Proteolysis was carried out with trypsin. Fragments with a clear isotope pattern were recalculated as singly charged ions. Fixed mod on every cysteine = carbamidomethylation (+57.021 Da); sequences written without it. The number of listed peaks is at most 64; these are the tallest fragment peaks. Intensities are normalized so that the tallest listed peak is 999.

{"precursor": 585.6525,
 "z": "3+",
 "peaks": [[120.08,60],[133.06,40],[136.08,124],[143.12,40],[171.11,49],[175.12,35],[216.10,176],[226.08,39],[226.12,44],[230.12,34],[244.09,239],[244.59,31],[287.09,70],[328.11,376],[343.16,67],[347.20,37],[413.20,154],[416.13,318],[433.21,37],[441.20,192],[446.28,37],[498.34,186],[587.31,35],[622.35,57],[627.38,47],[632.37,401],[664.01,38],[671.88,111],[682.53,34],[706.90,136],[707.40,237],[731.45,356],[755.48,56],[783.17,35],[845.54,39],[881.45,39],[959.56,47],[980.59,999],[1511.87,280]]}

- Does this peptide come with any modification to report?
  Nope.

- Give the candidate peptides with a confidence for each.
  NEVAVFDPQKEPLLR
Chance of being right: 99%

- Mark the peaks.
  120.08 is imm F | 143.12 is int(VA-28) | 171.11 is int(VA) | 175.12 is y1 | 216.10 is a2 | 226.08 is b2-18 | 226.12 is int(PQ) | 244.09 is b2 | 343.16 is b3 | 433.21 is int(AVFD) | 498.34 is y4 | 627.38 is y5 | 706.90 is y12^2 | 755.48 is y6 | 980.59 is y8 | 1511.87 is y13

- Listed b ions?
  b2 and b3.